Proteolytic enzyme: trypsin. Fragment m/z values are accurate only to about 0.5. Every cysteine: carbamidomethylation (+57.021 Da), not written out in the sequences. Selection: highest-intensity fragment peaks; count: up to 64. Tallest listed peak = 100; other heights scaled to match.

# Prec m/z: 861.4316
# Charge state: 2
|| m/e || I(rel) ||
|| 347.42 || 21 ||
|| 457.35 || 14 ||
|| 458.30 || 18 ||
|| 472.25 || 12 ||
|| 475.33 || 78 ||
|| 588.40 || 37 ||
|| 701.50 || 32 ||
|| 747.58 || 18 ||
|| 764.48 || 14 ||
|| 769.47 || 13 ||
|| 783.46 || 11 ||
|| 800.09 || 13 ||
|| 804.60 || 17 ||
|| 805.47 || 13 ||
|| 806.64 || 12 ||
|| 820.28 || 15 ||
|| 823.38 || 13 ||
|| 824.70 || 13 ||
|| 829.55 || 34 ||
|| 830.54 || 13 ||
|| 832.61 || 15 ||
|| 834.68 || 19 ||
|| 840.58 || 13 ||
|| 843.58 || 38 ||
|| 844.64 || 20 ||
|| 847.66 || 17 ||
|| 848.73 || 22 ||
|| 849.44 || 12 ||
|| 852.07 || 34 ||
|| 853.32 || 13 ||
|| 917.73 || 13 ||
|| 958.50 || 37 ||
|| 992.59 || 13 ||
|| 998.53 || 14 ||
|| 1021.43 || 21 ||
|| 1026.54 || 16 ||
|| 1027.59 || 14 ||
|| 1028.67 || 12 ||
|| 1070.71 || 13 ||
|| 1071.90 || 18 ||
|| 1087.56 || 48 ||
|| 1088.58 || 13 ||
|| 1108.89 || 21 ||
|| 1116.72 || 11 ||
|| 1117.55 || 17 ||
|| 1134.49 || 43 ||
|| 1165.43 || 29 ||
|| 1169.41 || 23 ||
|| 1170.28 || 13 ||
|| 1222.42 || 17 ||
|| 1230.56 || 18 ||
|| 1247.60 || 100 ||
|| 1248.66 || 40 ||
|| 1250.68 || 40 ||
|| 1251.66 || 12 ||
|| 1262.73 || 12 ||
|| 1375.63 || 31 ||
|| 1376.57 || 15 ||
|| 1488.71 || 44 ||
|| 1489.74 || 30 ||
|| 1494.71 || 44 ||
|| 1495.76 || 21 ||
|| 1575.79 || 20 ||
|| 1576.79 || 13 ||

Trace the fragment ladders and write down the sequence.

Charge 2+ and m/z 861.4316 put the neutral mass of the precursor at 1720.849 Da.

y-ion series, C-terminus onward, starting at 19.018 (water plus a proton):
y ion 475.33: +456.31 = a gap, not read here
y ion 588.40: +113.07 = L/I
y ion 701.50: +113.10 = L/I
y ion 829.55: +128.05 = K/Q
y ion 958.50: +128.95 = E
y ion 1087.56: +129.06 = E
y ion 1250.68: +163.12 = Y
y ion 1494.71: +244.03 = a mass that would fit D + E, or F + P, or L/I + M, or M(+15.99) + P
Delta mass, final y ion to intact peptide (MH+): 227.15 = a mass that would fit A + R, or K/Q + V, or L/I + N

b-ion ladder, read starting at the N-terminus, from a single proton (1.007):
b ion 472.25: +471.24 = a gap, not read here
b ion 764.48: +292.23 = a mass that would fit E + Y
b ion 1021.43: +256.95 = a mass that would fit A + W, or C(+57.02) + P, or E + K/Q, or R + T
b ion 1134.49: +113.06 = L/I
b ion 1247.60: +113.11 = L/I
b ion 1375.63: +128.03 = K/Q
b ion 1488.71: +113.08 = L/I
b ion 1575.79: +87.08 = S
Difference between MH+ less water and the last b ion: 128.06 = K/Q

What the steps support is <gap 227.15><gap 244.03>YEE(K/Q)LL(K/Q)LS(K/Q); they leave the rest open. Leu and Ile weigh the same, so both are written L.

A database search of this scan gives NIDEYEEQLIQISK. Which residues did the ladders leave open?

227.15 Da is NI, whose residues add up to 227.127.
244.03 Da is DE, whose residues add up to 244.070.
Whole peptide: calculated 1720.852 Da, measured 1720.849.

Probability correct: 99%
Annotation:
- y4, 475.33
- y5, 588.40
- y6, 701.50
- y7, 829.55
- y8, 958.50
- y9, 1087.56
- y10, 1250.68
- y12, 1494.71
- y13^2, 804.60
- b4, 472.25
- b6, 764.48
- b8, 1021.43
- b9, 1134.49
- b10, 1247.60
- b11, 1375.63
- b12, 1488.71
- b13, 1575.79
- y4-H2O, 457.35
- y4-NH3, 458.30
- b9-NH3, 1117.55
- b10-NH3, 1230.56
- precursor-H2O^2, 852.07
- y7 13C, 830.54
- y9 13C, 1088.58
- b10 13C, 1248.66
- y10 13C, 1251.66
- b11 13C, 1376.57
- b12 13C, 1489.74
- y12 13C, 1495.76
- b13 13C, 1576.79